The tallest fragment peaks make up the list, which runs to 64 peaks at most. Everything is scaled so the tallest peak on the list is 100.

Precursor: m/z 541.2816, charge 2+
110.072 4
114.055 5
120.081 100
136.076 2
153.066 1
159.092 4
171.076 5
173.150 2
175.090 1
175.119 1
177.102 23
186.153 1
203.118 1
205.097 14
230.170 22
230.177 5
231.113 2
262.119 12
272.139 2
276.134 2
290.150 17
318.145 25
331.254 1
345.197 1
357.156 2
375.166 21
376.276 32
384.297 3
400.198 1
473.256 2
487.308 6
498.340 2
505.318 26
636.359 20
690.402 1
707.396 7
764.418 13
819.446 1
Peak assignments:
376.28 → y1 +K[TMT6plex]
505.32 → y2 +E
636.36 → y3 +M
707.40 → y4 +A
764.42 → y5 +G
114.06 → b1 +[Acetyl]-A
171.08 → b2 +G
318.15 → b3 +F
375.17 → b4 +G
487.31 → y2-H2O
345.20 → y4-H2O++
153.07 → b2-H2O
357.16 → b4-H2O
290.15 → a3
177.10 → internal GF-CO
205.10 → internal GF
262.12 → internal GFG
276.13 → internal FGA
120.08 → imm. F
230.17 → tag ion
Potential peptides:
  [Acetyl]-AGFGAMEK[TMT6plex] (secure, 99%)
Molecular formula: C45[13C]4H77N10[15N]O14S; Calculated monoisotopic mass: 1080.5477 Da; Error: +0.9 ppm; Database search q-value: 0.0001; From protein: Histone acetyltransferase type B catalytic subunit (HAT1, O14929); Residues: 2-9; Protein's organism: Homo sapiens; Precursor neutral mass: 1080.549 Da

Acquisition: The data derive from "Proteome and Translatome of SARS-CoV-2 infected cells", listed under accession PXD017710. Taxon: Homo sapiens. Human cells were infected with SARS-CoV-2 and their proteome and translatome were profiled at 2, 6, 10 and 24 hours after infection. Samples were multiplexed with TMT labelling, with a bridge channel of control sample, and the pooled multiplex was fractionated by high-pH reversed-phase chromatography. Experimental condition: run type: fraction series; material: cells; fraction: 3. The peptides result from digestion with trypsin. The fragmentation method was HCD, and the measurements were made on Q Exactive HF.